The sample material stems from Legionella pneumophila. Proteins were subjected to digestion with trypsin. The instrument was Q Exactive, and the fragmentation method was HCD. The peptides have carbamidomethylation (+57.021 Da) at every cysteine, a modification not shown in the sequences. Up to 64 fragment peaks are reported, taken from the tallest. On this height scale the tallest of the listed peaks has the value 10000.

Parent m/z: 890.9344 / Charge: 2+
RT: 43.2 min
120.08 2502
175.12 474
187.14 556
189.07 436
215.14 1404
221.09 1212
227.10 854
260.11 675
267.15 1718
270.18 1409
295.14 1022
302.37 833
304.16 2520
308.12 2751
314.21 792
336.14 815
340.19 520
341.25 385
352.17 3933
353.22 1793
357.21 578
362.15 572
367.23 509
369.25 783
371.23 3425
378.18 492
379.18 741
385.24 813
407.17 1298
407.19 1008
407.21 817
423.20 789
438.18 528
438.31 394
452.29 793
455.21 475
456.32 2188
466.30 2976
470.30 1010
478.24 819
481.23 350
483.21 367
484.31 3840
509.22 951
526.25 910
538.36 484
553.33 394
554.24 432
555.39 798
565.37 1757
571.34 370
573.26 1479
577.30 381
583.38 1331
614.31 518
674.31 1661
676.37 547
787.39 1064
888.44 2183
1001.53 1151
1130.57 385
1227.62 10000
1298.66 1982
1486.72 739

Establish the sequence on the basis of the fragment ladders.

Precursor neutral mass is 1779.854 Da (m/z 890.9344, charge state 2+).

Beginning at water plus a proton (19.018), read the y ions from the C-terminus:
y1 175.12: +156.10 = R
y2 304.16: +129.04 = E
y 573.26: +269.10 = an unassigned stretch
y 674.31: +101.05 = T
y 787.39: +113.08 = L/I
y 888.44: +101.05 = T
y 1001.53: +113.09 = L/I
y 1130.57: +129.04 = E
y 1227.62: +97.05 = P
y 1298.66: +71.04 = A
y 1486.72: +188.06 = a gap, perhaps G + M, or S + T
MH+ - last y ion: 294.14 = maybe F + F

We read the b series from the N-terminus, starting from a proton (1.007):
b2 295.14: +294.13 = maybe F + F
b3 352.17: +57.03 = G
b4 483.21: +131.04 = M
b5 554.24: +71.03 = A

Partial sequence: <294.13>GMAPELTLT<269.10>ER. Leu and Ile weigh the same, so both are written L.

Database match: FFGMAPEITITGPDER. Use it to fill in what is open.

294.13 = FF (calculated 294.137)
269.10 = GPD (calculated 269.101)
Its calculated mass is 1779.850 Da, and the precursor gives 1779.854.

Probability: 99%
Identified fragments:
y11: 1227.62
b3: 352.17
y2: 304.16
imm(F): 120.08
y8: 888.44
y12: 1298.66
a2: 267.15
y6: 674.31
y5: 573.26
IT internal: 215.14
FGMA internal: 407.17
y9: 1001.53
y7: 787.39
b2: 295.14
a5: 526.25
PE internal: 227.10
FGM internal: 336.14
y14: 1486.72
GMA internal: 260.11
IT-CO internal: 187.14
PEI internal: 340.19
y11^2: 614.31
a4: 455.21
y1: 175.12
GM internal: 189.07
b5: 554.24
y10: 1130.57
b4: 483.21